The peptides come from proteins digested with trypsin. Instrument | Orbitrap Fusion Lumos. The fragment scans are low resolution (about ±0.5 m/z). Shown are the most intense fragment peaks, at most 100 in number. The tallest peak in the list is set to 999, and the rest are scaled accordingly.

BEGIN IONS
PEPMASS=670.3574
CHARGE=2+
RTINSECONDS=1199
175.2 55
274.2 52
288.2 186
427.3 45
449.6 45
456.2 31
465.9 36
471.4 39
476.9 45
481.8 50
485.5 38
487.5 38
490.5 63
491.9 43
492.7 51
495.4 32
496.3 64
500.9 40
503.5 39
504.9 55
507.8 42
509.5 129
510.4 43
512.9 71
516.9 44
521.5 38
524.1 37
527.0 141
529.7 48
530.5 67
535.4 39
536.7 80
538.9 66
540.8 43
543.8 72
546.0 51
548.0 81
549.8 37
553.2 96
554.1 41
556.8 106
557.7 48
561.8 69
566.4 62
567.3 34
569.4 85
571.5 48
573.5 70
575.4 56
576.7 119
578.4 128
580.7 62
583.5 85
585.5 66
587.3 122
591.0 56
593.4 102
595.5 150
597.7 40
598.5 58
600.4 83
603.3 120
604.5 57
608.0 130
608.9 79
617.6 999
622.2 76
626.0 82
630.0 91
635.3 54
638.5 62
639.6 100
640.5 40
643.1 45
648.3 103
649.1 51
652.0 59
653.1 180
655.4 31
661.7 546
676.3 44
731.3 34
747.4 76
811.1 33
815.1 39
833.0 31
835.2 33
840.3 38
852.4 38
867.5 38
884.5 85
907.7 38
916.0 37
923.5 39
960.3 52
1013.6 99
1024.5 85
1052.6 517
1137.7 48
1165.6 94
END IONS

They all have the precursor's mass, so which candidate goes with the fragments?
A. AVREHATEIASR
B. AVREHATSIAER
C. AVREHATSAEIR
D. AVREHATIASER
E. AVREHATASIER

AVREHATSAEIR, choice C. Counting the matched b and y ions gives 12 for A, 13 for B, 17 for C, 12 for D and 13 for E.

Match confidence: secure, 99%
Fragment ions: 175.2 y1, 288.2 y2, 456.2 b4, 527.0 b10^2, 583.5 b11^2, 593.4 b5, 626.0 y11-18^2, 661.7 parent-18^2, 676.3 y6, 852.4 b8, 884.5 y8, 923.5 b9, 1013.6 y9, 1024.5 a10, 1052.6 b10, 1165.6 b11